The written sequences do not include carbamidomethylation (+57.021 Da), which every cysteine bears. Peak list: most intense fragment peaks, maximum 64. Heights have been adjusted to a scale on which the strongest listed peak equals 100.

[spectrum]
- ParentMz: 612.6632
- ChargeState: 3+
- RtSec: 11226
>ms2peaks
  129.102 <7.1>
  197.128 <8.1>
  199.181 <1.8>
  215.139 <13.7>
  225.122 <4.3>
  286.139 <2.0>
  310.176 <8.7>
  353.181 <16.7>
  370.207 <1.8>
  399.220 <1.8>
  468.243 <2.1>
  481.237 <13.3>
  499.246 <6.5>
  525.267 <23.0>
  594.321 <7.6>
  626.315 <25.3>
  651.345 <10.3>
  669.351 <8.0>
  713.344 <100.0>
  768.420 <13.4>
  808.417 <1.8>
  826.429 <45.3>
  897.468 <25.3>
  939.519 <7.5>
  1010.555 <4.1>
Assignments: y2+ 310.176 | y4+ 468.243 | y5+ 525.267 | y6+ 626.315 | y7+ 713.344 | y8+ 826.429 | y9+ 939.519 | b4+ 499.246 | b6+ 669.351 | b7+ 768.420 | b8+ 897.468 | b9+ 1010.555 | y1-H2O+ 129.102 | y8-H2O+ 808.417 | b2-H2O+ 225.122 | b3-H2O+ 353.181 | b4-H2O+ 481.237 | b5-H2O+ 594.321 | b6-H2O+ 651.345 | a2+ 215.139 | GVE internal 286.139 | LQQ internal 370.207 | LGVE internal 399.220
Call: ELQQLGVEILSTGGTYK (almost certain, 99%)
Modified residues: none
Precursor mass error: +0.1 ppm
Source protein: Bifunctional purine biosynthesis protein PurH (purH, Q88DK3)
Organism: Pseudomonas putida
Order taken from the database: E1-Q4, L5-G6, G14-T15, Y16-K17

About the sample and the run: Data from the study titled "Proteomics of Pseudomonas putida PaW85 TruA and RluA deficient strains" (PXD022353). Species sampled: Pseudomonas putida KT2440. Sample conditions: strain: PaW85 (KT2440 isogenic); material: whole cells; genotype: truA deletion; medium: M9 glucose + casamino acids; time: mid-log phase. The digesting enzyme was trypsin. These spectra were measured on LTQ Orbitrap XL.